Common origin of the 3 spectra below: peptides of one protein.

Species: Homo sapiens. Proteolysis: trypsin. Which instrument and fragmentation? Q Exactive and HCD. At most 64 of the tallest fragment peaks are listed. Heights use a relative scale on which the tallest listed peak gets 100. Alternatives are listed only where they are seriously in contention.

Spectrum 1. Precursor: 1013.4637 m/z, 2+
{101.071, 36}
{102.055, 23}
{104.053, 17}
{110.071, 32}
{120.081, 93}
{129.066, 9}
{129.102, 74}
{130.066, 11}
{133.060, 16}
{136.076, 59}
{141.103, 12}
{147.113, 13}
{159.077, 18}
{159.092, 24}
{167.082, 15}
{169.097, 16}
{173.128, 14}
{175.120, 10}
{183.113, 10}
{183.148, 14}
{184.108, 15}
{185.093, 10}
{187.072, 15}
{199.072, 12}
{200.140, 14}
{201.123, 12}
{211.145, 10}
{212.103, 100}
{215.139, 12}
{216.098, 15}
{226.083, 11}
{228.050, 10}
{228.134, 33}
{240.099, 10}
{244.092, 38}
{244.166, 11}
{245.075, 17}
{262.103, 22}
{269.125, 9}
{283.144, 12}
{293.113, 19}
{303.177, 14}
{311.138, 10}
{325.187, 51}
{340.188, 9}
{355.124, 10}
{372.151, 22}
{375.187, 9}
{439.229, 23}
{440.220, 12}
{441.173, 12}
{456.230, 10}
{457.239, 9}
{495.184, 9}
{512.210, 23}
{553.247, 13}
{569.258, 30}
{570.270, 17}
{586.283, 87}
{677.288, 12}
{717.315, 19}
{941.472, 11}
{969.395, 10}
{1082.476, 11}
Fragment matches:
101.07	Imm-Q
102.06	Imm-E
104.05	Imm-M
120.08	Imm-F
136.08	Imm-Y
216.10	a2
226.08	b2-H2O
244.09	b2
245.08	y2-NH3
262.10	y2
325.19	internal PNL
355.12	b3-NH3
372.15	b3
375.19	y3
439.23	internal PNLN
441.17	b4-H2O
456.23	internal LNMP
512.21	b5-H2O
569.26	y5-NH3
586.28	y5
677.29	b6
969.40	b8
1082.48	b9
Top candidate: DQQSAFYEILNMPNLNE
ID confidence: 0.99

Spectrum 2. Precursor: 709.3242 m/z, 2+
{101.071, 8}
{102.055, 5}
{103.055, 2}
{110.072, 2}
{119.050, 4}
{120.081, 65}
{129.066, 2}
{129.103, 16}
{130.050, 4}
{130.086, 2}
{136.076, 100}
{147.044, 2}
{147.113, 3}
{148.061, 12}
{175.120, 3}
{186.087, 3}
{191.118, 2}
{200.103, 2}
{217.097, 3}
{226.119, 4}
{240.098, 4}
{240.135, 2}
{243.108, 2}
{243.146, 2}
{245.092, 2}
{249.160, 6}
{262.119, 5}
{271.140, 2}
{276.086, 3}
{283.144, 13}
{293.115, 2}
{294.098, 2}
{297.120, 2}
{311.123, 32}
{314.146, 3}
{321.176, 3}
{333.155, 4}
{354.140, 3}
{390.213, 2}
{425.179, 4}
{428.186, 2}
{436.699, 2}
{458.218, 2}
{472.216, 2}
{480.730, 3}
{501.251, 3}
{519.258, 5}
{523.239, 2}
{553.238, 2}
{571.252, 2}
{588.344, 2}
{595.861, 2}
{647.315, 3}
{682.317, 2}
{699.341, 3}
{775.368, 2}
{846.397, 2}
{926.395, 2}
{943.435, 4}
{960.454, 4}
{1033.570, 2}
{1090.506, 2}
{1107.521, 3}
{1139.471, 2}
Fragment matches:
101.07	Imm-Q
102.06	Imm-E
120.08	Imm-F
130.05	y1-H2O
136.08	Imm-Y
148.06	y1
186.09	internal NA
243.11	internal QN
243.15	internal NK
245.09	b2-NH3
262.12	b2
293.12	y2-H2O
311.12	y2
314.15	internal QNA
333.16	internal NAF
390.21	b3
436.70	b7-NH3²⁺
472.22	b8-NH3²⁺
480.73	b8²⁺
519.26	b4
647.32	b5
775.37	b6
943.44	b8-NH3
960.45	b8
1107.52	b9
Top candidate: FNKEQQNAFYE
ID confidence: 0.99

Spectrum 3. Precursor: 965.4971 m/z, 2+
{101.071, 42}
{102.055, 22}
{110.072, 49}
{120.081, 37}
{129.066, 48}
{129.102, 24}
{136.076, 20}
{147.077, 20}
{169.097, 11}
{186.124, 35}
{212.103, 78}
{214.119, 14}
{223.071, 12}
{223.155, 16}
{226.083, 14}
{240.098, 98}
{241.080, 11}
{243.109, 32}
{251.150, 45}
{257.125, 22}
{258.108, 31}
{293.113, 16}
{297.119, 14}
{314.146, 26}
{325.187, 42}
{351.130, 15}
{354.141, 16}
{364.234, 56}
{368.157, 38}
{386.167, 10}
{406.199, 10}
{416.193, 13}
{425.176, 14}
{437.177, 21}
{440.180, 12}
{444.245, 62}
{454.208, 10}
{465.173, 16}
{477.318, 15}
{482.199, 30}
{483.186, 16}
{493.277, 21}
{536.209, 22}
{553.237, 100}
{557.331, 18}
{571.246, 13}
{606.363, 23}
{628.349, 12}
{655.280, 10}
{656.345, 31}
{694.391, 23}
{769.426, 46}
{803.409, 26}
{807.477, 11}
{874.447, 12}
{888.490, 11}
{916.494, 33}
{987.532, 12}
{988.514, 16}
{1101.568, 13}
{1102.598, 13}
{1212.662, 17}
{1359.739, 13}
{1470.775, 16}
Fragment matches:
101.07	Imm-Q
102.06	a1
110.07	Imm-H
120.08	Imm-F
136.08	Imm-Y
240.10	b2-H2O
241.08	b2-NH3
258.11	b2
314.15	internal QNA
325.19	internal LPN
364.23	internal ILH
368.16	b3-H2O
386.17	b3
406.20	internal YEI
440.18	internal FYE
444.25	y4
477.32	internal ILHL
482.20	b4-H2O
483.19	b4-NH3
493.28	internal EILH
553.24	b5-H2O
557.33	y5
571.25	b5
694.39	y6
807.48	y7
1212.66	y10
1359.74	y11
Top candidate: EQQNAFYEILHLPNLT
ID confidence: 0.99

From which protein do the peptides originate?
Immunoglobulin G-binding protein A (spa, P38507, Staphylococcus aureus).

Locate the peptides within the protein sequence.
DQQSAFYEILNMPNLNE (103-119), FNKEQQNAFYE (158-168), EQQNAFYEILHLPNLT (277-292).

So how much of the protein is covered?
44 out of 508 residues (9%).